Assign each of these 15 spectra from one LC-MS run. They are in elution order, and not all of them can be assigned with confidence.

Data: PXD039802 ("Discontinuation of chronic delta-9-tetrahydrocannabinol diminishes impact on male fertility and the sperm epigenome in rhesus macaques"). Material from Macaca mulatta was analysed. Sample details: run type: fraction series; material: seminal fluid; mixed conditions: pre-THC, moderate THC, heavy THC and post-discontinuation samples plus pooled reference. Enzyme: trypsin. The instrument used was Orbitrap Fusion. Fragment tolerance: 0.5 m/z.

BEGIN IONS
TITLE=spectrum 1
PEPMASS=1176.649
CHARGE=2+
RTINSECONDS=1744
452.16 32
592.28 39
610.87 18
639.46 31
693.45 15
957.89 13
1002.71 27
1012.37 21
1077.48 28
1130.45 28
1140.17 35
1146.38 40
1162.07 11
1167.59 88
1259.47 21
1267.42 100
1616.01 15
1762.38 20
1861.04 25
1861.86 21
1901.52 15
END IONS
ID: unidentified

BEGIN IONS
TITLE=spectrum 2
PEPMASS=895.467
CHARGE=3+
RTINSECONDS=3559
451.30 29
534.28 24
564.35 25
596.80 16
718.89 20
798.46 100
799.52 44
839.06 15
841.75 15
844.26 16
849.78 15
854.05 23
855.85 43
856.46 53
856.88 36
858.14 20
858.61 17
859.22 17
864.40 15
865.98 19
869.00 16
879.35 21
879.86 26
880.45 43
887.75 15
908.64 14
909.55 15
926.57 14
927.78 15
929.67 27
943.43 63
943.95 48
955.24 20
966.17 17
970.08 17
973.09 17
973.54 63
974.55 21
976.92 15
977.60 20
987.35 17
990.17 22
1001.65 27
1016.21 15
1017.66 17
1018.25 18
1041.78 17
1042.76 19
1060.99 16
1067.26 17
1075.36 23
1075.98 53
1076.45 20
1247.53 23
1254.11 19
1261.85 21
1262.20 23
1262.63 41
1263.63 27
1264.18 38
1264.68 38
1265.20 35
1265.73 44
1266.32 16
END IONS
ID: no confident match

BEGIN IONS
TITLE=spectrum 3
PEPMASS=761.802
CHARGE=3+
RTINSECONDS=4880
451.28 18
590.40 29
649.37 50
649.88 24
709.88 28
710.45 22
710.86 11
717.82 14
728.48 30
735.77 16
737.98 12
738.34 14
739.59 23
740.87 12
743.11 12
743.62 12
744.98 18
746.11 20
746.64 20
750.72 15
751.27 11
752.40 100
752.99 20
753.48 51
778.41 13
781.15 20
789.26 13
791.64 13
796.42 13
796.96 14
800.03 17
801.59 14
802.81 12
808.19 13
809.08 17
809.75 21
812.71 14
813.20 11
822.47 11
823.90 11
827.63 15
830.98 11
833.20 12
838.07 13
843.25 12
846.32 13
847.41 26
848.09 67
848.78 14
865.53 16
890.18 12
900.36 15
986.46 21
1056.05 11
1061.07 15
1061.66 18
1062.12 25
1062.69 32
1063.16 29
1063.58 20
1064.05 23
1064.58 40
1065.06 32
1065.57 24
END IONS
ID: (tmtpro)-ATLPSPDK(tmtpro)LPGFK(tmtpro)
Conf.: 0.60
Marked peaks: 451.28 [y1] | 752.40 [y4] | 865.53 [y5] | 649.37 [y6^2+] | 590.40 [b3] | 986.46 [b7] | 709.88 [b8^2+] | 847.41 [y10^2+ or y5-18]

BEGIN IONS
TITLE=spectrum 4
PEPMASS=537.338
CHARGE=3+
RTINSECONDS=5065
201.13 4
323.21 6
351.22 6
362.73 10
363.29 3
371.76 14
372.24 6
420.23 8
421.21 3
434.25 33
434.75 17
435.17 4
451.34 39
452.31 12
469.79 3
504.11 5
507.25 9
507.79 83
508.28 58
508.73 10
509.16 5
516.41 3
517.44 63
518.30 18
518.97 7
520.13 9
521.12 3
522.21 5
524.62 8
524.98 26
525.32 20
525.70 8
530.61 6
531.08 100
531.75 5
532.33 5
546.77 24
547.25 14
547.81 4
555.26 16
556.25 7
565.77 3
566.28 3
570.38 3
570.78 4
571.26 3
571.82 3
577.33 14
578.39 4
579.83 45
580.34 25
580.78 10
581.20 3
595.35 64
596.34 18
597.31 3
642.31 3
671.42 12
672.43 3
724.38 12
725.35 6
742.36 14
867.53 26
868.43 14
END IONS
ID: unassigned

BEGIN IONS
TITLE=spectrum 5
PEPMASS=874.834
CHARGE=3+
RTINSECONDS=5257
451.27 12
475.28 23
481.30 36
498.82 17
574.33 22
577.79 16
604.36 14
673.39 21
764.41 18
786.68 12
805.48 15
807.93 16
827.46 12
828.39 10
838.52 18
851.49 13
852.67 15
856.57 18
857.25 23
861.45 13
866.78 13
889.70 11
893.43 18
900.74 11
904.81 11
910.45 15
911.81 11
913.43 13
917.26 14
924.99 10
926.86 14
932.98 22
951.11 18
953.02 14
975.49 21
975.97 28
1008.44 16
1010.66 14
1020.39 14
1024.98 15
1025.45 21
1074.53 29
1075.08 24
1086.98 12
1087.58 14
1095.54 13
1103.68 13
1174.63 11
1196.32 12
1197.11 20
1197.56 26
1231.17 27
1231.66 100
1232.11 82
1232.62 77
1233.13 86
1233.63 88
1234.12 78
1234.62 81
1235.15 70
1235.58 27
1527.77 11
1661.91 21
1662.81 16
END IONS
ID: no peptide assigned

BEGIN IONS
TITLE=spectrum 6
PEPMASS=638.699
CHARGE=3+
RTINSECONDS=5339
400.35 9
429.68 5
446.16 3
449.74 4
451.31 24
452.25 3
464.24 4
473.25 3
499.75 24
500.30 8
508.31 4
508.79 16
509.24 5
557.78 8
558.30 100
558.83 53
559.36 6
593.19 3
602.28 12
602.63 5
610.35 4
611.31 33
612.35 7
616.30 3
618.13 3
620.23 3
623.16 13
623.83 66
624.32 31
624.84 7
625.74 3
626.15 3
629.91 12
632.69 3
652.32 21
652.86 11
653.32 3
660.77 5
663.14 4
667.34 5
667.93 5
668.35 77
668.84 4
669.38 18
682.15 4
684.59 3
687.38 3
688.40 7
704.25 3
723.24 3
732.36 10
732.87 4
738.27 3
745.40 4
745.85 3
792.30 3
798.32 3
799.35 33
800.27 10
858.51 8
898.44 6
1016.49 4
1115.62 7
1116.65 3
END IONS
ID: no peptide assigned

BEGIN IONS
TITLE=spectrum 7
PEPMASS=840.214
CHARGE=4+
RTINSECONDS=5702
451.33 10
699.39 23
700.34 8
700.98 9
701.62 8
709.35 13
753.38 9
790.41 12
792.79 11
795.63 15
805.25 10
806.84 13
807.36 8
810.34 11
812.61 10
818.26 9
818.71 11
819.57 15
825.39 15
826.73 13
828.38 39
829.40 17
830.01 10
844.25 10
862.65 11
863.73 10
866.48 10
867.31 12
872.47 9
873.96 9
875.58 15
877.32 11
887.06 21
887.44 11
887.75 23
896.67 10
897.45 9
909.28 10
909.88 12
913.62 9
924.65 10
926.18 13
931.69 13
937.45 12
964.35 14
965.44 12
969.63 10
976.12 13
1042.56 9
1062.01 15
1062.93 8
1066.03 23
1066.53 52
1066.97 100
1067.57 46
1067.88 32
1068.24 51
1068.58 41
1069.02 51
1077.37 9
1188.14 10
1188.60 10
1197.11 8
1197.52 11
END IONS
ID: (tmtpro)-YVWLVYEQARPLK(tmtpro)C(cam)DEPILSNR
Conf.: 0.40
Marked peaks: 699.39 [y6] | 828.38 [y7] | 1197.11 [y17^2+] | 753.38 [b3] | 866.48 [b4] | 700.34 [y6 13C] | 829.40 [y7 13C]

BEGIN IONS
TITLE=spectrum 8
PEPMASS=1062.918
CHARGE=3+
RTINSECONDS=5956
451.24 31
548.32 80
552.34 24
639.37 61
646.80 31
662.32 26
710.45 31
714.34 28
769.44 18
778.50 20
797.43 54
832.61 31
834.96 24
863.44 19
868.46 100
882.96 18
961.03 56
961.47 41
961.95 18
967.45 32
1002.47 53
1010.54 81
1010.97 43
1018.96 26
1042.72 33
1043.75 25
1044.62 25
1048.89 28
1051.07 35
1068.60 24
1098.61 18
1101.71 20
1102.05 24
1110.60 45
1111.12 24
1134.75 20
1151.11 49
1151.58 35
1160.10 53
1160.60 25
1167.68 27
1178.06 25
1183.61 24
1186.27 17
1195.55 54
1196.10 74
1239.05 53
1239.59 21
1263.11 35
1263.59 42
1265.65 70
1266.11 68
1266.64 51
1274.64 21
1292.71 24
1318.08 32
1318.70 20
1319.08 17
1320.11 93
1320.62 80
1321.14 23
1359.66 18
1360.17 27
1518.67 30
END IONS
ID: unidentified

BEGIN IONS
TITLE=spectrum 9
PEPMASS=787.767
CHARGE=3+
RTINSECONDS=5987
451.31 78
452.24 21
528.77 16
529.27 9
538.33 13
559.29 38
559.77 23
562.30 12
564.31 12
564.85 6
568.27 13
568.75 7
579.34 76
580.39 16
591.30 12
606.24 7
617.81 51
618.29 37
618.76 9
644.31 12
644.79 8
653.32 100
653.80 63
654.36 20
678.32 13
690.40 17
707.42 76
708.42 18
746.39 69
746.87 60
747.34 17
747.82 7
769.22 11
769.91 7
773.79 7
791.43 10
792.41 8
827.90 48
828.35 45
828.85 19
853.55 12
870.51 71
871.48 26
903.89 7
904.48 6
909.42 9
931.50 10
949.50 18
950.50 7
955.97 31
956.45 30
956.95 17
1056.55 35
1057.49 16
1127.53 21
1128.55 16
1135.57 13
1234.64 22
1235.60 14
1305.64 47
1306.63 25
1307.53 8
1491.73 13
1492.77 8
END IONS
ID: (tmtpro)-ASQGISSWLAWYQQK(tmtpro)
Conf.: 0.90
Marked peaks: 451.31 [y1] | 579.34 [y2] | 707.42 [y3] | 870.51 [y4] | 1056.55 [y5] | 528.77 [y5^2+] | 1127.53 [y6] | 564.31 [y6^2+] | 591.30 [b3] | 1234.64 [b9] | 617.81 [b9^2+] | 1305.64 [b10] | 653.32 [b10^2+] | 1491.73 [b11] | 746.39 [b11^2+] | 827.90 [b12^2+] | 955.97 [b14^2+] | 562.30 [y2-17] | 690.40 [y3-17] | 644.31 [b10-18^2+] | 452.24 [y1 13C] | 580.39 [y2 13C] | 708.42 [y3 13C] | 871.48 [y4 13C] | 1057.49 [y5 13C] | 1128.55 [y6 13C] | 1235.60 [b9 13C] | 1306.63 [b10 13C] | 1492.77 [b11 13C]

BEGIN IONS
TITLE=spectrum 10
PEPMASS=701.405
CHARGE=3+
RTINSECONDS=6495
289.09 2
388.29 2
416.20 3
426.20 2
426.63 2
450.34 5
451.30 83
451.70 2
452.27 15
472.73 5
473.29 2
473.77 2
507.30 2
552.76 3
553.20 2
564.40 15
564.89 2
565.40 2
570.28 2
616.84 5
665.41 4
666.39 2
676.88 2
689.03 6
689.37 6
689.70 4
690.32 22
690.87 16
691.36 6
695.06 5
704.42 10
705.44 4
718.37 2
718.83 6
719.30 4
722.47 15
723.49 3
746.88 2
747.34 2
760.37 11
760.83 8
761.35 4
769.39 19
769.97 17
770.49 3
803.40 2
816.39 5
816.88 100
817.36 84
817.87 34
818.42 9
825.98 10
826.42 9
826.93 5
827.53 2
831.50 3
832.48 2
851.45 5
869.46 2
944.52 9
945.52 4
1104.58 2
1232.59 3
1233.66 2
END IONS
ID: unassigned

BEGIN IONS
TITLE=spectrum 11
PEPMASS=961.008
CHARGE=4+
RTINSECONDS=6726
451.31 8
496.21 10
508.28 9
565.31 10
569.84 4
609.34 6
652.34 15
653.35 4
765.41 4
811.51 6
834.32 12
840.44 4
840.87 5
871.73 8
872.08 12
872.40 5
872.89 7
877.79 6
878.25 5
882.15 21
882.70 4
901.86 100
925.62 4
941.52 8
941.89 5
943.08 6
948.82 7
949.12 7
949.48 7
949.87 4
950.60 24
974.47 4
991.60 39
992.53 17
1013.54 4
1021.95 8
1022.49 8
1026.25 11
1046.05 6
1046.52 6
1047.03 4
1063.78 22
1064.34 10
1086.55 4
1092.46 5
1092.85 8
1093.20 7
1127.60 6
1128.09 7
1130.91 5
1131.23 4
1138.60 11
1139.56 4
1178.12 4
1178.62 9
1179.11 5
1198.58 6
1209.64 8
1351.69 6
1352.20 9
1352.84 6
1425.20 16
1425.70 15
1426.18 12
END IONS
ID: unidentified

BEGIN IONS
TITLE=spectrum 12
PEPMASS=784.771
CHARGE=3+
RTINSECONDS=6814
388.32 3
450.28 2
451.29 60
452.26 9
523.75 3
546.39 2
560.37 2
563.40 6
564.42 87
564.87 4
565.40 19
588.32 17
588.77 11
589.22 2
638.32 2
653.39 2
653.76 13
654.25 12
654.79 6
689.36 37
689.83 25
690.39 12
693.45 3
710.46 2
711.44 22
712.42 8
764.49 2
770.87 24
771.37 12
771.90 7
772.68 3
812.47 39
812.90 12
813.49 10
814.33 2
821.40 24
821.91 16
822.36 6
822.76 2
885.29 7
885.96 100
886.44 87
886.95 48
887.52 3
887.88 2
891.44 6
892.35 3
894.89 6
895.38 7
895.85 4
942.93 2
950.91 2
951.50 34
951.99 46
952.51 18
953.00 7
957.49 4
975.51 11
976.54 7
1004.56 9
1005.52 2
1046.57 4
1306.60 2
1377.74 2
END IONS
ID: (tmtpro)-VNEMIIGGGMAYTFLK(tmtpro)
Conf.: 0.99
Marked peaks: 451.29 [y1] | 564.42 [y2] | 711.44 [y3] | 812.47 [y4] | 975.51 [y5] | 1046.57 [y6] | 523.75 [y6^2+] | 891.44 [b5] | 1004.56 [b6] | 588.32 [b9^2+] | 1306.60 [b10] | 653.76 [b10^2+] | 1377.74 [b11] | 689.36 [b11^2+] | 770.87 [b12^2+] | 821.40 [b13^2+] | 894.89 [b14^2+] | 951.99 [b15^2+] | 546.39 [y2-18] | 693.45 [y3-18] | 957.49 [y5-18] | 885.96 [b14-18^2+] | 812.90 [b13-18^2+ or b13-17^2+] | 452.26 [y1 13C] | 712.42 [y3 13C] | 892.35 [b5 13C] | 1005.52 [b6 13C]

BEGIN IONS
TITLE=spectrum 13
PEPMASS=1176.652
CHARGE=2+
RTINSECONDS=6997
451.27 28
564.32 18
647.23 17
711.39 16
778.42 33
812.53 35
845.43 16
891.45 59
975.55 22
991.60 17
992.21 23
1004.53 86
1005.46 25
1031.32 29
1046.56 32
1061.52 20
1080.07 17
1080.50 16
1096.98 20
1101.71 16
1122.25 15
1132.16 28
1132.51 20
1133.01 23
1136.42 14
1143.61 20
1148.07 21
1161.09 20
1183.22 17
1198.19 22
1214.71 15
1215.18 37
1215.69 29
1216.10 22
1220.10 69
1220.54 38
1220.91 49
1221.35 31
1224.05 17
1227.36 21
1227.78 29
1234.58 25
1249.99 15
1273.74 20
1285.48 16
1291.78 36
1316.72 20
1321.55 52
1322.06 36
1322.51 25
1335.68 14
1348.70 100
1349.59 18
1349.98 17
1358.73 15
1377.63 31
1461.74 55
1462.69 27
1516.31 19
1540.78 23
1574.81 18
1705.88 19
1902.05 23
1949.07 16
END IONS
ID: (tmtpro)-VNEMIIGGGMAYTFLK(tmtpro)
Conf.: 0.99
Marked peaks: 451.27 [y1] | 564.32 [y2] | 711.39 [y3] | 812.53 [y4] | 975.55 [y5] | 1046.56 [y6] | 1234.58 [y8] | 1291.78 [y9] | 1348.70 [y10] | 1461.74 [y11] | 1574.81 [y12] | 1705.88 [y13] | 1949.07 [y15] | 647.23 [b3] | 778.42 [b4] | 891.45 [b5] | 1004.53 [b6] | 1061.52 [b7] | 1377.63 [b11] | 1540.78 [b12] | 1902.05 [b15] | 1273.74 [y9-18] | 1005.46 [b6 13C] | 1349.59 [y10 13C] | 1462.69 [y11 13C]

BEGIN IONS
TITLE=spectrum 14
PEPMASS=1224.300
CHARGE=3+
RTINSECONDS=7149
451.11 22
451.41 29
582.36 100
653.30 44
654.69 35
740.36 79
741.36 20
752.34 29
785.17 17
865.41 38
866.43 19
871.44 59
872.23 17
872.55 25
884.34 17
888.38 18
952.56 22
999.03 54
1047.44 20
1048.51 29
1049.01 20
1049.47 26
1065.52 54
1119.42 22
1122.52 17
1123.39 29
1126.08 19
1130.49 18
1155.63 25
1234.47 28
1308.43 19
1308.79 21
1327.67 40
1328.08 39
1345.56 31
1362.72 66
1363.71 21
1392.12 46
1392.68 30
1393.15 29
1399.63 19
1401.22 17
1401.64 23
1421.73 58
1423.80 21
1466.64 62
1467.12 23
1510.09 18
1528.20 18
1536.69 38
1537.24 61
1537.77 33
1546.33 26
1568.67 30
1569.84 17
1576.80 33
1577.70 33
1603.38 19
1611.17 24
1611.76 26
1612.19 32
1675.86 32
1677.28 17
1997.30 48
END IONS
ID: (tmtpro)-DGFQLSLGNALFTDLVVDVQDTFMSAMK(tmtpro)
Conf.: 0.99
Marked peaks: 451.41 [y1] | 582.36 [y2] | 653.30 [y3] | 740.36 [y4] | 871.44 [y5] | 1119.42 [y7] | 1234.47 [y8] | 1362.72 [y9] | 1576.80 [y11] | 1675.86 [y12] | 888.38 [y13^2+] | 1126.08 [y17^2+] | 752.34 [b4] | 865.41 [b5] | 952.56 [b6] | 1065.52 [b7] | 1122.52 [b8] | 999.03 [b16^2+] | 1327.67 [b22^2+] | 1401.22 [b23^2+] | 1466.64 [b24^2+] | 1510.09 [b25^2+] | 1611.17 [b27^2+] | 1048.51 [b7-17 or b17^2+] | 741.36 [y4 13C] | 866.43 [b5 13C] | 1363.71 [y9 13C] | 1577.70 [y11 13C]

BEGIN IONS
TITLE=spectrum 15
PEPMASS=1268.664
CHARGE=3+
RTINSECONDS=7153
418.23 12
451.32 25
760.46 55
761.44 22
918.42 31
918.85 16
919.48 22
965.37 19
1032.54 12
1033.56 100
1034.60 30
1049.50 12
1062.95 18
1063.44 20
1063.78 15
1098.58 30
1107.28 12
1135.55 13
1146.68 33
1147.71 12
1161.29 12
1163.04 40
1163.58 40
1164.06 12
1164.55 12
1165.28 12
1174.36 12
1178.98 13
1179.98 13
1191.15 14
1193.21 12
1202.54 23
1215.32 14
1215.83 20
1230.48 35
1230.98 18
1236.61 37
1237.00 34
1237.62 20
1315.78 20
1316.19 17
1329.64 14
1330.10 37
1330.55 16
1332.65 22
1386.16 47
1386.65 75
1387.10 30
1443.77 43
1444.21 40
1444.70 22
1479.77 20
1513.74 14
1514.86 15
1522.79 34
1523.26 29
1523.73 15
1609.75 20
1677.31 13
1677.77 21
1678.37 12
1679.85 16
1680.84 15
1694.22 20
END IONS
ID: unknown